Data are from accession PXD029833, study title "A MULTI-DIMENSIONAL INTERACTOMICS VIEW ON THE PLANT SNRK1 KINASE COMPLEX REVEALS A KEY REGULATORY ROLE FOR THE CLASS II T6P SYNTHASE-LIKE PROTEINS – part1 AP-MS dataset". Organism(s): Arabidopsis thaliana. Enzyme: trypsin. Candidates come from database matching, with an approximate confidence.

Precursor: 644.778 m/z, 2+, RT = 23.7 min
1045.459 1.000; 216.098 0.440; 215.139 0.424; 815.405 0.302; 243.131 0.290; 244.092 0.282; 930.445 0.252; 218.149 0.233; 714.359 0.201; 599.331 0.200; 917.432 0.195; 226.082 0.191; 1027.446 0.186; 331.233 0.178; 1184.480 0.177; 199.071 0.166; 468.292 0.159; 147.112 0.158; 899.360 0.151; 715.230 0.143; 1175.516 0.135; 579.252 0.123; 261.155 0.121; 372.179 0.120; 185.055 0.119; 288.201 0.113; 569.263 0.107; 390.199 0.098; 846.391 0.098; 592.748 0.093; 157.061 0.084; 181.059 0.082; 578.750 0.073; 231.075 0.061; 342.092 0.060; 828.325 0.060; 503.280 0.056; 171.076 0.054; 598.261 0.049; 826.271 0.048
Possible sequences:
1) NEDDTDMHLAK (0.99)
PTMs: none
Elemental formula: C51H81N15O22S
Share of listed intensity explained: 52%
Backbone bonds with an ion: 8 of 10
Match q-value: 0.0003
Measured neutral mass: 1287.541 Da
Ion assignments: 147.112 (y1), 218.149 (y2), 331.233 (y3), 468.292 (y4), 599.331 (y5), 714.359 (y6), 815.405 (y7), 1045.459 (y9), 244.092 (b2), 1027.446 (y9-18), 578.750 (y10-18^2), 226.082 (b2-18), 342.092 (b3-17), 216.098 (a2)